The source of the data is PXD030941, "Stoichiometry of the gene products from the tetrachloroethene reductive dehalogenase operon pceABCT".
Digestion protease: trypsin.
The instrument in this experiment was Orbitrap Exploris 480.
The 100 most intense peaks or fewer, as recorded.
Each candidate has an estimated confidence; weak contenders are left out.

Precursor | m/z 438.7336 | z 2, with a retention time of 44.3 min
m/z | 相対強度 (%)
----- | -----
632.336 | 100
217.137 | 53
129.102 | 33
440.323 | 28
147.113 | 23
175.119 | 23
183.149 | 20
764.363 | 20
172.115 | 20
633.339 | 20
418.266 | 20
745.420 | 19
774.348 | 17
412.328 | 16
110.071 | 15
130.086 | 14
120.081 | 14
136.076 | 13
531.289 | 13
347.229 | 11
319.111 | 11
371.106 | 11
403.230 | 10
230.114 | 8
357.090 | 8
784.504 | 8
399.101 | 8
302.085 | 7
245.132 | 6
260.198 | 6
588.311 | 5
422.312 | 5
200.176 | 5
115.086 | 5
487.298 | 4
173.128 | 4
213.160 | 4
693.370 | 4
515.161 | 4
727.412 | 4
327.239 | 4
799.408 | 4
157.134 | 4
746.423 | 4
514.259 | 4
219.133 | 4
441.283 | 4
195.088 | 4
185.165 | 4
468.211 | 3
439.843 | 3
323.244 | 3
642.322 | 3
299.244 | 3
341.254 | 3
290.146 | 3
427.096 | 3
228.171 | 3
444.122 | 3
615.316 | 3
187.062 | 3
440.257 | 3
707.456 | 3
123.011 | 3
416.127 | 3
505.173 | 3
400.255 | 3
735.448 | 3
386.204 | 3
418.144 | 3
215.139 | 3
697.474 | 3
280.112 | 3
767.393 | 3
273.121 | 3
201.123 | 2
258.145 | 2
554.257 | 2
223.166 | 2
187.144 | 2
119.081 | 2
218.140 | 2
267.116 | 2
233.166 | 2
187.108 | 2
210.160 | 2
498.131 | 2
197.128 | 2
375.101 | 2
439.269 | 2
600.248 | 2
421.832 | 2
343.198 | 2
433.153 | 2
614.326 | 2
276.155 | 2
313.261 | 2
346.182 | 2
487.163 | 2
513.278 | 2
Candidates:
1. MITQIDR, probability 99%
Modifications: none | Calculated monoisotopic mass: 875.4535 Da | Share of listed intensity explained: 35% | Bonds covered: 6 of 6 | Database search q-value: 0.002 | Measured neutral mass: 875.453 Da
Annotated peaks:
mz,ion
632.336,y5
217.137,a2
175.119,y1
633.339,y5 M+1
745.420,y6
531.289,y4
403.230,y3
245.132,b2
727.412,y6-H2O
746.423,y6 M+1
514.259,y4-NH3
290.146,y2
615.316,y5-NH3
386.204,y3-NH3
273.121,y2-NH3
218.140,a2 M+1
343.198,internal ITQ
614.326,y5-H2O
346.182,b3
513.278,y4-H2O